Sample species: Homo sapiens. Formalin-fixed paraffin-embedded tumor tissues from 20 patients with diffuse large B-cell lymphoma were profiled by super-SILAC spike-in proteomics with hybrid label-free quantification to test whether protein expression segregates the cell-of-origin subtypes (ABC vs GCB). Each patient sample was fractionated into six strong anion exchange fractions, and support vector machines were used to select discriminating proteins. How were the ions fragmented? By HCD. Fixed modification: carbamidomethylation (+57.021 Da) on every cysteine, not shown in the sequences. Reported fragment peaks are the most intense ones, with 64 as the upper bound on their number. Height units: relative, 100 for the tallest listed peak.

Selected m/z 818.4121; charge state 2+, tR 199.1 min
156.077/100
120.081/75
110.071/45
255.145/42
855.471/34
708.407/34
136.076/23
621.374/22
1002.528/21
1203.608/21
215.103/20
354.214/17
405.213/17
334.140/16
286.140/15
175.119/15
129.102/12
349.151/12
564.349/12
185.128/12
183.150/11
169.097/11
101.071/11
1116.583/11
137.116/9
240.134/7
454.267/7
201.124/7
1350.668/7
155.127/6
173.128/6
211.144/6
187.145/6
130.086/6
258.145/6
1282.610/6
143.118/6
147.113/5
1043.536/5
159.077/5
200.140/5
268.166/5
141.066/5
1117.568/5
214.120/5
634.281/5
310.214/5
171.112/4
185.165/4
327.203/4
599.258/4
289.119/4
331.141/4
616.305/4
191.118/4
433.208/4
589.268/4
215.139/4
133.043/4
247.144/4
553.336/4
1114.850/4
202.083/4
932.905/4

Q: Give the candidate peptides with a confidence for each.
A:
#1 VN[Deamidated]AFSNFFSGPIVVH [0.99]

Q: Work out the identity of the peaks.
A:
y1+ 156.08
y2+ 255.15
y3+ 354.21
y5+ 564.35
y6+ 621.37
y7+ 708.41
y8+ 855.47
y9+ 1002.53
y10+ 1116.58
y11+ 1203.61
y12+ 1350.67
b2+ 215.10
b3+ 286.14
b4+ 433.21
b6+ 634.28
b12+ 1282.61
a3+ 258.15
a4+ 405.21
int. PI-CO 183.15
int. SN 202.08
int. PI 211.14
int. GPI 268.17
int. PIV 310.21
int. FSN-H2O 331.14
int. N[Deamidated]AF 334.14
int. FSN 349.15
imm. H 110.07
imm. F 120.08